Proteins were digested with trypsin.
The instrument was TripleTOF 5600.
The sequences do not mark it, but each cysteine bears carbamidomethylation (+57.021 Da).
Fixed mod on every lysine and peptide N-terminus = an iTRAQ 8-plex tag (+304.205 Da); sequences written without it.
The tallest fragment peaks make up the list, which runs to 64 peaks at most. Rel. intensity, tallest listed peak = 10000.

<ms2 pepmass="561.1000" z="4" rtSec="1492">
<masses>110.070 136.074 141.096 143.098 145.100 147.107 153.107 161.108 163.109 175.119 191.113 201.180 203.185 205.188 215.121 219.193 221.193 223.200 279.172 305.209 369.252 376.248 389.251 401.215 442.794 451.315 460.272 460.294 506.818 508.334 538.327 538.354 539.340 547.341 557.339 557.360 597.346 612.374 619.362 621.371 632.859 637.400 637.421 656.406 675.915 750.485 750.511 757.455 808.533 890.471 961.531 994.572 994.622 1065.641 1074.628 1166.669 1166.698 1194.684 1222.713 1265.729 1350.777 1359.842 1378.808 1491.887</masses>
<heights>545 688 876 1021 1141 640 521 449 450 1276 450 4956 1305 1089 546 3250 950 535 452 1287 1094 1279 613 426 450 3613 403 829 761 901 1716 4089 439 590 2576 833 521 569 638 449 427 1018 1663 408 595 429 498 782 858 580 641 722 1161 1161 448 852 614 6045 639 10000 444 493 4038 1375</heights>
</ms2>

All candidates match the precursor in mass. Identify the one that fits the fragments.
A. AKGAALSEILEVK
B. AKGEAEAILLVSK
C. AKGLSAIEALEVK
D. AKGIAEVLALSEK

Option B.

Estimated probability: 99%
Annotated peaks: 451.315 is y1 +K | 538.354 is y2 +S | 637.421 is y3 +V | 750.511 is y4 +L | 376.248 is b1 +A | 994.622 is b4 +KGE | 1065.641 is b5 +A | 1194.684 is b6 +E | 1265.729 is b7 +A | 1378.808 is b8 +I | 1491.887 is b9 +L | 1166.698 is a6 | 305.209 is whole tag
Another precursor seems to contribute: KFQQTFVTVPATLR, 4+, precursor 561.84. Ions: 175.119 is y1 | 389.251 is y3 | 557.339 is y5 | 656.406 is y6 | 757.455 is y7